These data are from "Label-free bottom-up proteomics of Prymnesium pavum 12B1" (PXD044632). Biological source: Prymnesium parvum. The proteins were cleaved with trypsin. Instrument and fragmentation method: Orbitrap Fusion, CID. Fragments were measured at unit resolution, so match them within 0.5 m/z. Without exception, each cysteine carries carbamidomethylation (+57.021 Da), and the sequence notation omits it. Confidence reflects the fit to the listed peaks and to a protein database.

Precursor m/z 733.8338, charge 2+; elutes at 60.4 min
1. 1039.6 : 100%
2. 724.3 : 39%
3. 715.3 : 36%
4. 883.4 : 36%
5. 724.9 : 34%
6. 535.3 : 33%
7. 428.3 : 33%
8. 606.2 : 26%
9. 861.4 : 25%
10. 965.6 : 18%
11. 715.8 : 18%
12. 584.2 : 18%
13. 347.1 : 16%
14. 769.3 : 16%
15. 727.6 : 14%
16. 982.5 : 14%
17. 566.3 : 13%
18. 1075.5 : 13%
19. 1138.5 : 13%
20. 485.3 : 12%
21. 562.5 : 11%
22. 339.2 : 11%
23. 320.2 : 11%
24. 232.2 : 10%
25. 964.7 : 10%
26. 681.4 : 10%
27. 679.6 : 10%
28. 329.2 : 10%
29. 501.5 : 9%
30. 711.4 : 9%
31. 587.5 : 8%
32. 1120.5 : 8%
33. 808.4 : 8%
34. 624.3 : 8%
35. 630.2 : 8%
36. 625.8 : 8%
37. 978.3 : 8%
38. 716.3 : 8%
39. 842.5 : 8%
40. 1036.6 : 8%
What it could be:
1. GAEAVGVNYAGMDGR (prob. 99%)
Monoisotopic mass: 1465.6620 Da | Mass error: -6.1 ppm | Cleavages seen: 9 of 14 | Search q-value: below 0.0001 | Taxon: Prymnesium parvum | Precursor neutral mass: 1465.653 Da | Order not shown by the fragments: G1-A4, G11-M12, G14-R15
Fragment matches: 232.2 = y(2); 329.2 = b(4); 347.1 = y(3); 428.3 = b(5); 485.3 = b(6); 535.3 = y(5); 566.3 = b(7)-H2O; 584.2 = b(7); 606.2 = y(6); 681.4 = b(8)-NH3; 724.9 = parent-H2O^2; 769.3 = y(7); 861.4 = b(9); 883.4 = y(8); 982.5 = y(9); 1039.6 = y(10); 1120.5 = b(12); 1138.5 = y(11)